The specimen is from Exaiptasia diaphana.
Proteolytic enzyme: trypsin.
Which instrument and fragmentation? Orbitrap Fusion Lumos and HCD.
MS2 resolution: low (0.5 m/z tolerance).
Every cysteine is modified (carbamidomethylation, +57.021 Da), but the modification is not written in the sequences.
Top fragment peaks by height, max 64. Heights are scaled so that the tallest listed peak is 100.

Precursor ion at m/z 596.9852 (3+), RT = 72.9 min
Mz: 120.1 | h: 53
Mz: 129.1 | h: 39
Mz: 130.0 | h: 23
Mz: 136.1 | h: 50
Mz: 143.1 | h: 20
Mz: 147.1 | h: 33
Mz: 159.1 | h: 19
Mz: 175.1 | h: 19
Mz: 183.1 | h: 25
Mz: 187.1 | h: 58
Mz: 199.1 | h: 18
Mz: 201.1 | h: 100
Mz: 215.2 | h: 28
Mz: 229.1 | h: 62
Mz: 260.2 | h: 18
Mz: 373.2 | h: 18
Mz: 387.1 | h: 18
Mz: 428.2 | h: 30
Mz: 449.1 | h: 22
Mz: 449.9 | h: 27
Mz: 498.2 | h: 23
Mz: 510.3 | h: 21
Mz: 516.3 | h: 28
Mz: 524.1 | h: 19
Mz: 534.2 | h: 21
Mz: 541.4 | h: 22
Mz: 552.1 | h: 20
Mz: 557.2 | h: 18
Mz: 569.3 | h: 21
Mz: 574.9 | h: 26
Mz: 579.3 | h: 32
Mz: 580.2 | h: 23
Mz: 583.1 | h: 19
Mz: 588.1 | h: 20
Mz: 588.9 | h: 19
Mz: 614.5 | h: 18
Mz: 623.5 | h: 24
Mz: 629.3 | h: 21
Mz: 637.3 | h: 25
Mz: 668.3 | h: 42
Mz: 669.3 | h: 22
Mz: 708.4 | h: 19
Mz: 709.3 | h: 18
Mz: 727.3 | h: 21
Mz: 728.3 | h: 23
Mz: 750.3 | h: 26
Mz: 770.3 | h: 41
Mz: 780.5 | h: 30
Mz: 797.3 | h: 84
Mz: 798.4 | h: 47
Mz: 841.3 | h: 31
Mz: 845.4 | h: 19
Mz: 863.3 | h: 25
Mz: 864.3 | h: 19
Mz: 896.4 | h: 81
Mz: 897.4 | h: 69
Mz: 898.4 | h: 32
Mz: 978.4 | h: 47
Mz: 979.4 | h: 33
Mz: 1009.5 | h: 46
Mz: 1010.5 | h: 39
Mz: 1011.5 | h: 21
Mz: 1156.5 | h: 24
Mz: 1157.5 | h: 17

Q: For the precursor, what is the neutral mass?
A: 1787.934 Da; that is (m/z − 1.00728) times 3.

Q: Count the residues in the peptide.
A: Residue count: 16.

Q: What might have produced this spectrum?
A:
1) VEESSTFLVEASHILK (99%)

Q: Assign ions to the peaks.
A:
imm F: 120.1
y1: 147.1
y3 2+: 187.1
a2: 201.1
b2: 229.1
y2: 260.2
y3: 373.2
y12 3+ or y8 2+: 449.1
y4: 510.3
b10-H2O 2+: 552.1
y10 2+ or y5-H2O: 579.3
y11 2+: 629.3
y6: 668.3
y6 13C: 669.3
y7: 797.3
y7 13C: 798.4
y15 2+: 845.4
y8: 896.4
y9: 1009.5
y10: 1156.5
y10 13C: 1157.5

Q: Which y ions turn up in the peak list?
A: y1, y2, y3, y4, y6, y7, y8, y9, y10, y11 and y15.

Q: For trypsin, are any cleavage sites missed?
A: None.